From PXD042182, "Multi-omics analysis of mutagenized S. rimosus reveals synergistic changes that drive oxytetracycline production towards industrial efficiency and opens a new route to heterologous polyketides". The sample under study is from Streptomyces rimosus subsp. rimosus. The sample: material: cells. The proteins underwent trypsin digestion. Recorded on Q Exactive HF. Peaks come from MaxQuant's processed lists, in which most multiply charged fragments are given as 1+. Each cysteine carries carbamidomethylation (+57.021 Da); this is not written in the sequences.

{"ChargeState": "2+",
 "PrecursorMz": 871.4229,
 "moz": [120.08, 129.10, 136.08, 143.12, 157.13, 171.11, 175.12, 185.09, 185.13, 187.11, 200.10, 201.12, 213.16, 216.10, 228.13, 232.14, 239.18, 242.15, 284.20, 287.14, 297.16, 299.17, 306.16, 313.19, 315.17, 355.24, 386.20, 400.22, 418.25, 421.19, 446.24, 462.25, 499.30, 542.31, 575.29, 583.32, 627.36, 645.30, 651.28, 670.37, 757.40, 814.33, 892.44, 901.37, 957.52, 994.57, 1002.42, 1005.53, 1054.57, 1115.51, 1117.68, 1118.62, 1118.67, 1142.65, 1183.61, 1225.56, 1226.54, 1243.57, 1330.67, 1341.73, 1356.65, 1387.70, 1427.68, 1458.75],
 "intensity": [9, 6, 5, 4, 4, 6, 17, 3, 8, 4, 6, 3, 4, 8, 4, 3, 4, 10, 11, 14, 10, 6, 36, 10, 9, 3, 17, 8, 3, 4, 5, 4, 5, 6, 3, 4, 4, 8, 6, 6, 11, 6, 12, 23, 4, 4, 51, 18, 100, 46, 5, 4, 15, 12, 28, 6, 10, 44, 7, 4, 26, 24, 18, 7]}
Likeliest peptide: VSQALQLTSYTEDMR
Confidence: 99%
PTMs: none | Calculated monoisotopic mass: 1740.8352 Da | Precursor mass error: -2.3 ppm | Matched intensity: 54% | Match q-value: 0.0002 | Protein: HTH-type transcriptional repressor DasR (dasR, A0ABY3YYL2) | Location: 87-101 | Species: Streptomyces rimosus | Order taken from the database: V1-S2, T11-E12
Fragment annotation:
- 1002.42: y8+
- 1115.51: y9+
- 1243.57: y10+
- 306.16: y2+
- 1356.65: y11+
- 901.37: y7+
- 1427.68: y12+
- 386.20: b4+
- 175.12: y1+
- 287.14: int(SQA)
- 1226.54: y10-NH3+
- 242.15: int(LQ)
- 313.19: int(QAL)
- 297.16: b3-H2O+
- 315.17: b3+
- 216.10: int(SQ)
- 400.22: int(SQAL)
- 185.13: int(AL)
- 814.33: y6+
- 1225.56: y10-H2O+
- 200.10: int(QA)
- 651.28: y5+
- 499.30: b5+
- 136.08: imm. Y
- 187.11: b2+
- 157.13: int(AL-CO)
- 421.19: y3+
- 627.36: b6+
- 355.24: int(LQL)